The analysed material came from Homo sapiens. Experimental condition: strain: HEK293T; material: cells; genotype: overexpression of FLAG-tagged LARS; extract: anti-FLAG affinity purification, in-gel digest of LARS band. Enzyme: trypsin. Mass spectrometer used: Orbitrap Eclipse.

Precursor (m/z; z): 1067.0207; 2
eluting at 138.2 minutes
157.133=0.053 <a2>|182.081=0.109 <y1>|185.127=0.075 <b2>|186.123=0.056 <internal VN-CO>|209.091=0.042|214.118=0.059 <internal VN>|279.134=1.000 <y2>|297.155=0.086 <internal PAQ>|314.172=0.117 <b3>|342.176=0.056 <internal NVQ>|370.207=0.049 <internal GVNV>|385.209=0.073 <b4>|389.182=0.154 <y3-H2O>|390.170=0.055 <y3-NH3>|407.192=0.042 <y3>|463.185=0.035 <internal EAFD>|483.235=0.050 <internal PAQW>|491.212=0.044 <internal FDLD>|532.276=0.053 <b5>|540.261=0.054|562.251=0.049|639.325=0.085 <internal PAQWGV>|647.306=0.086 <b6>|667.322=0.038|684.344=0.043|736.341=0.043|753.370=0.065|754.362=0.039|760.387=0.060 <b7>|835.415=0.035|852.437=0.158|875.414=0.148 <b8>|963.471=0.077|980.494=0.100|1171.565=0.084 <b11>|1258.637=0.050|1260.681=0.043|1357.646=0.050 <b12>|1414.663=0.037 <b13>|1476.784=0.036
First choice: ALEAFDLDPAQWGVNVQPY
Est. probability: 99%
Elemental formula: C99H141N23O30
Calculated monoisotopic mass: 2132.0215 Da
Cleavages seen: 13 of 18
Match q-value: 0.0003
Source protein: Serine hydroxymethyltransferase, mitochondrial (SHMT2, P34897)
Specificity: one end was not made by the enzyme
Residues whose order the peaks leave open: A1-L2, P9-Q11, V14-V16